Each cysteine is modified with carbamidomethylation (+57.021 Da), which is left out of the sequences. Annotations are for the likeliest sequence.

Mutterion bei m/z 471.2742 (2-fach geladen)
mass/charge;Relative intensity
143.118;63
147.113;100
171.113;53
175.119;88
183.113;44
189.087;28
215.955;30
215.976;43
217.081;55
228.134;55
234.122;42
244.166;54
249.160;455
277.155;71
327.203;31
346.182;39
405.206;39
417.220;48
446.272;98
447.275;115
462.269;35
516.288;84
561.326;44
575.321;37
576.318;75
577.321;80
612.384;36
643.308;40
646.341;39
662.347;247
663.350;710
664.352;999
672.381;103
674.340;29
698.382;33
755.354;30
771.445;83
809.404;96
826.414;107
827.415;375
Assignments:
* 147.113 = y1 +K
* 612.384 = y5
* 217.081 = b2 +TD
* 189.087 = a2
* 462.269 = prec-H2O^2
Proposed peptide: TDLTKVHK
Assignment confidence: less likely, 30%
Alternatives: n/a
Precursor neutral mass: 940.534 Da

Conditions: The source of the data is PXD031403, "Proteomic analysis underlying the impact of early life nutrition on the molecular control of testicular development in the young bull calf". The sample is from Bos taurus. The sample: material: testes parenchyma. Protease for the digest: trypsin. Spectra were acquired by HCD fragmentation; the instrument was Q Exactive.